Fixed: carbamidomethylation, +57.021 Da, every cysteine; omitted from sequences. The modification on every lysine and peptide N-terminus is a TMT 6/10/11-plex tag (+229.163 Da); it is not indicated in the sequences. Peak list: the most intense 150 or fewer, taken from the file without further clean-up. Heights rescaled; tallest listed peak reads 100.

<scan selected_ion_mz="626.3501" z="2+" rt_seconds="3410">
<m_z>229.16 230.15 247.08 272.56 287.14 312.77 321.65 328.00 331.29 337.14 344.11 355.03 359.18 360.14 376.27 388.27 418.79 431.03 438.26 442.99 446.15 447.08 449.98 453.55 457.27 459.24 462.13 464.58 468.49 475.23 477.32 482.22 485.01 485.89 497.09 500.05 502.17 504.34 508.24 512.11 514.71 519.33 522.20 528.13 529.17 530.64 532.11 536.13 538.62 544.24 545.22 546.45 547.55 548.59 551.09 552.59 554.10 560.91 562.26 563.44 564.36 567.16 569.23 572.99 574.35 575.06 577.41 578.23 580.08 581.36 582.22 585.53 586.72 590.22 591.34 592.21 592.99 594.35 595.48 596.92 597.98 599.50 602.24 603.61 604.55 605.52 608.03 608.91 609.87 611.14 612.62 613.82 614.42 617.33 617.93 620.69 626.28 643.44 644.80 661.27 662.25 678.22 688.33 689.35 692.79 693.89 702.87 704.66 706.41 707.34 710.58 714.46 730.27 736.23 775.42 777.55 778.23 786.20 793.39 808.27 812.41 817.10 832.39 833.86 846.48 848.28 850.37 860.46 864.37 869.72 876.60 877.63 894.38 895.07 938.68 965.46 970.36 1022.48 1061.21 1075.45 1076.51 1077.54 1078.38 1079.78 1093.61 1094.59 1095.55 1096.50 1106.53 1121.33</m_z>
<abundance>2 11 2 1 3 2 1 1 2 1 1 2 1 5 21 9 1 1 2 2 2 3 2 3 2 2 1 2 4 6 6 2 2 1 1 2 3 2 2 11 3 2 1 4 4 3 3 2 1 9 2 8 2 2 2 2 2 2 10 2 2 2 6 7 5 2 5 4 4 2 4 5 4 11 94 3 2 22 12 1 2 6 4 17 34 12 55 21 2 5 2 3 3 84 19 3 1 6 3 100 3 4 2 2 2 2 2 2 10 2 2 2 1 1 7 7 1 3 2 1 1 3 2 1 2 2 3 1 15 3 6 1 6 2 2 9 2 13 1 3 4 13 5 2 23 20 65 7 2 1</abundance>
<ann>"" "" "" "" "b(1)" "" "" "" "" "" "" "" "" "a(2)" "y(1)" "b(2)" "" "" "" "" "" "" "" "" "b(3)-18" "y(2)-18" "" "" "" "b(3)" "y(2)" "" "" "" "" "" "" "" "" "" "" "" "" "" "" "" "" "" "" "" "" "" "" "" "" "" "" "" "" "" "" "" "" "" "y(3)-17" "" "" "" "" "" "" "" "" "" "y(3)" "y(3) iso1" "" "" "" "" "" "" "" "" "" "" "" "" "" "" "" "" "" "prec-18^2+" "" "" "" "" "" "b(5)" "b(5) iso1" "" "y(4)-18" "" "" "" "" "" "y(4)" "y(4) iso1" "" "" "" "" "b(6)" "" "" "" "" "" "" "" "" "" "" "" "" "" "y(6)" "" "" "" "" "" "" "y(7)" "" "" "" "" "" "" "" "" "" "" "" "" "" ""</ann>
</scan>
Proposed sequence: GTSADNTK (99%)
Chemical formula: C46[13C]8H92N12[15N]2O19
Precursor error: -1.3 ppm
Intensity explained: 37%
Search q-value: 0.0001
Species: Rattus norvegicus
Order not shown by the fragments: none

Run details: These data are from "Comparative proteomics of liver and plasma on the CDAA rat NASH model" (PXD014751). The biological source of the sample is Rattus norvegicus. Experimental condition: strain: Han Wistar (RjHan:WI); time: 12 weeks on diet; diet: CDAA and CSAA animals mixed in one TMT plex. Proteins were subjected to digestion with trypsin. Spectra from Orbitrap Fusion Lumos, fragmentation method CID. Fragment m/z values are accurate only to about 0.5.